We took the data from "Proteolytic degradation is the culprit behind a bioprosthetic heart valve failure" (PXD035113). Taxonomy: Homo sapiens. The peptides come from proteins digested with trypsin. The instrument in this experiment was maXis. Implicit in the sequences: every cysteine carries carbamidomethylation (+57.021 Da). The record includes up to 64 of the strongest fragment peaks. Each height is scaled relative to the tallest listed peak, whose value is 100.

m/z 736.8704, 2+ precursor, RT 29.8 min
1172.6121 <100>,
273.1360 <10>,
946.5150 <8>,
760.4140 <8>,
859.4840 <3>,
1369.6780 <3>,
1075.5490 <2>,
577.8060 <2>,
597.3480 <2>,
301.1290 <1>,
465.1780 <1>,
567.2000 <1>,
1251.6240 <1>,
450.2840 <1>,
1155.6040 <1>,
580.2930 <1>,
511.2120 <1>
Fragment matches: 273.1360 [a2] | 301.1290 [b2] | 450.2840 [y3] | 577.8060 [y9-H2O++] | 597.3480 [y4] | 760.4140 [y5] | 859.4840 [y6] | 946.5150 [y7] | 1075.5490 [y8] | 1172.6121 [y9]
Suggested sequence: NWPESVYFFKR [99%]
Elemental formula: C72H97N17O17
Backbone bonds with an ion: 7 of 10
Source protein: Proteoglycan 4 (PRG4, Q92954)
Residues: 1254-1264
Residues whose order the peaks leave open: N1-W2, F9-R11